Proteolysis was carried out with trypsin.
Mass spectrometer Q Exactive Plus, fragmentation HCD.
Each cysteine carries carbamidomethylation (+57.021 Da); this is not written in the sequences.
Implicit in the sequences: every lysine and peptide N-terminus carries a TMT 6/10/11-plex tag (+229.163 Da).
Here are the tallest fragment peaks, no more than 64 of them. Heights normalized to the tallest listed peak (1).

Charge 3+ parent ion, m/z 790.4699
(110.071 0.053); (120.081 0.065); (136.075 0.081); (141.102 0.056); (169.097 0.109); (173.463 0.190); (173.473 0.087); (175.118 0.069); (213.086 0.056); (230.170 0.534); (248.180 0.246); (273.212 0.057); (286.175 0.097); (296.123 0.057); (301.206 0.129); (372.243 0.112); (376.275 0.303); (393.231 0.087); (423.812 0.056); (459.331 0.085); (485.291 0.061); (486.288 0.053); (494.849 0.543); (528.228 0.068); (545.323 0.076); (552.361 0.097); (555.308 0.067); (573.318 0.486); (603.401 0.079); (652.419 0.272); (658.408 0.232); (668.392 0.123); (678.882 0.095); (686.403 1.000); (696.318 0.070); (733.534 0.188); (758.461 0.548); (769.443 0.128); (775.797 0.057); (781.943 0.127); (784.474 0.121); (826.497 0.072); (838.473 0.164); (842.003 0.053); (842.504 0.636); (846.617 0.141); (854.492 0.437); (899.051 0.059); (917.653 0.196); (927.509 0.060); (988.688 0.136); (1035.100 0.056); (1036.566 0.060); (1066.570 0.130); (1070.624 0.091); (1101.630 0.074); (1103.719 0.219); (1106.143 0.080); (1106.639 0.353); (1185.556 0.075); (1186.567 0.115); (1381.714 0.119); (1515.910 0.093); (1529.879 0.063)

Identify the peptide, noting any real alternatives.
AAGGSIPAPDTVDAAIKK - very strong, 99%

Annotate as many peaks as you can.
141.102 is internal PA-28 | 169.097 is internal PA | 213.086 is internal PD | 230.170 is cleaved tag | 273.212 is a1 | 301.206 is b1 | 372.243 is b2 | 376.275 is y1 | 423.812 is y3^2 | 459.331 is y4^2 | 486.288 is b4 | 494.849 is y5^2 | 528.228 is internal PDTVD | 545.323 is a5 | 552.361 is y6^2 | 555.308 is b5-18 | 573.318 is b5 | 652.419 is y8^2 | 658.408 is a6 | 668.392 is b6-18 | 686.403 is b6 | 733.534 is y2 | 758.461 is y10^2 | 784.474 is p-18^3 | 826.497 is a8 | 842.504 is y12^2 | 846.617 is y3 | 854.492 is b8 | 899.051 is y13^2 | 917.653 is y4 | 988.688 is y5 | 1035.100 is y17^2 | 1066.570 is b10 | 1103.719 is y6 | 1381.714 is b13 | 1515.910 is y10

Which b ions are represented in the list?
b1, b2, b4, b5, b6, b8, b10 and b13.

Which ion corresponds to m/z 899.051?
The peak at m/z 899.051 is assigned to y13^2, which represents the last 13 residues (IPAPDTVDAAIKK), charge 2+.

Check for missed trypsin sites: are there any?
1, located after K17.